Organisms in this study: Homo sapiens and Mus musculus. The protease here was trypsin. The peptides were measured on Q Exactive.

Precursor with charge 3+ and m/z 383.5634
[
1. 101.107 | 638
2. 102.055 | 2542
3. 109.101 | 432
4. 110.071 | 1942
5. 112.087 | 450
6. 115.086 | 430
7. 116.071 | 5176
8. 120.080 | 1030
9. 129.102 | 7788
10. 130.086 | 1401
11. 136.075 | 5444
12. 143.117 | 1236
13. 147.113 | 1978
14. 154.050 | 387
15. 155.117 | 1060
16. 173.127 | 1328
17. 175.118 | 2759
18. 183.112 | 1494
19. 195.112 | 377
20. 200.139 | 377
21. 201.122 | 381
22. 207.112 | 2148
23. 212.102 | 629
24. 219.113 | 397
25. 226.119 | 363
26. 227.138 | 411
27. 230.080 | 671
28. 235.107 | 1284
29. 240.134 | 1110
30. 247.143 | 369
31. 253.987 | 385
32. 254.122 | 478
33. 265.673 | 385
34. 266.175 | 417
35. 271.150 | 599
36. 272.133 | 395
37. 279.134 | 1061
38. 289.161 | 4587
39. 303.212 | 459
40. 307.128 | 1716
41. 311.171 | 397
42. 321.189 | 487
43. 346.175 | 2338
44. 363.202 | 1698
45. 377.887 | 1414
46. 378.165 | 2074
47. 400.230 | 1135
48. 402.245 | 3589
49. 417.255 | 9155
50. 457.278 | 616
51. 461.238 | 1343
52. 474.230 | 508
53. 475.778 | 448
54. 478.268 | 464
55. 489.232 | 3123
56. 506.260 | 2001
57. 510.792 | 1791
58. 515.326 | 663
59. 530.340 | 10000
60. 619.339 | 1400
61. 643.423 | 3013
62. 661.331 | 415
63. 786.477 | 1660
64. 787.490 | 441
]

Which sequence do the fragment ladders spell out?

Precursor at m/z 383.5634 and 3+, hence neutral mass 1147.668 Da.

The y series is read from the C-terminus and starts from water plus a proton (19.018):
y1 147.113: +128.095 = K
y2 303.212: +156.099 = R
y3 417.255: +114.043 = N
y4 530.340: +113.085 = L/I
y5 643.423: +113.083 = L/I
From the end of the y ladder to the whole peptide (MH+): 505.25 = unidentified residues

b series, read from the N-terminus, starting from a proton (1.007):
b? 378.165: +377.158 = unidentified residues
b? 506.260: +128.095 = K
b? 619.339: +113.079 = L/I

These steps get as far as [377.158 Da]KLLNRK, leaving the gaps open. L = Leu or Ile.

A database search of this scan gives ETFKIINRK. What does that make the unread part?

ETF accounts for the 377.158 gap (calc. 377.159).
Its calculated mass is 1147.671 Da, and the precursor gives 1147.668.

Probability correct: 99%
Fragment matches: 147.113 y_1 | 303.212 y_2 | 417.255 y_3 | 530.340 y_4 | 265.673 y_4^2 | 643.423 y_5 | 378.165 b_3 | 506.260 b_4 | 619.339 b_5 | 129.102 y_1-18 | 130.086 y_1-17 | 400.230 y_3-17 | 489.232 b_4-17 | 102.055 a_1 | 377.887 p-17^3 | 101.107 K immonium | 112.087 R-17 immonium | 120.080 F immonium